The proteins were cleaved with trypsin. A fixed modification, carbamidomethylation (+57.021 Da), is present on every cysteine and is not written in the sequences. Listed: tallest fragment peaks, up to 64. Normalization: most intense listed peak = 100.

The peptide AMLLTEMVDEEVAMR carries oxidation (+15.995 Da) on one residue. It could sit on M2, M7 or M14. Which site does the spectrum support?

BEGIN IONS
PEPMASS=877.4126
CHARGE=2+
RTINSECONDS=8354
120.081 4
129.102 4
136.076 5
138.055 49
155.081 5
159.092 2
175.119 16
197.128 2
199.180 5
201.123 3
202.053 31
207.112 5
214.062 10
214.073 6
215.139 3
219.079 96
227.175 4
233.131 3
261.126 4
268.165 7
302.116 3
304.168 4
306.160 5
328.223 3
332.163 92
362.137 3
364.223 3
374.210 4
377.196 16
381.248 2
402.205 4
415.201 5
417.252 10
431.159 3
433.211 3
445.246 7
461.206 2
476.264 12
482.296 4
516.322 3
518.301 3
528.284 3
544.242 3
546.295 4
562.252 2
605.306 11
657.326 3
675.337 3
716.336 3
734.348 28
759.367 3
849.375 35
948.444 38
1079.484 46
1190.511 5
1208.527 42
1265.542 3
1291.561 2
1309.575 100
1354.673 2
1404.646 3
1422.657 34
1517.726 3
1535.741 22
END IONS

Fits M2, not M7: b2+ at 219.079, b3+ at 332.163 and y11+ at 1309.575. A fit to b2+ at 219.079, b3+ at 332.163 and y11+ at 1309.575 is obtained with M2 and not with M14. Site: M2. Peptide: AM[+15.9949]LLTEMVDEEVAMR.

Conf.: confident
Annotated peaks:
175.119  y1+
306.160  y2+
377.196  y3+
476.264  y4+
605.306  y5+
734.348  y6+
849.375  y7+
948.444  y8+
1079.484  y9+
1208.527  y10+
1309.575  y11+
1422.657  y12+
1535.741  y13+
219.079  b2+
332.163  b3+
445.246  b4+
546.295  b5+
675.337  b6+
716.336  y6-H2O+
1190.511  y10-H2O+
1291.561  y11-H2O+
1404.646  y12-H2O+
1517.726  y13-H2O+
759.367  y13-H2O++
155.081  b2-CH4SO+
268.165  b3-CH4SO+
381.248  b4-CH4SO+
482.296  b5-CH4SO+
528.284  b5-H2O+
657.326  b6-H2O+
304.168  a3+
417.252  a4+
518.301  a5+
197.128  int LT-H2O
199.180  int LL-CO
215.139  int LT
227.175  int LL
233.131  int M[+15.9949]L-CO
261.126  int M[+15.9949]L
328.223  int LLT
362.137  int TEM
374.210  int M[+15.9949]LL
461.206  int TEMV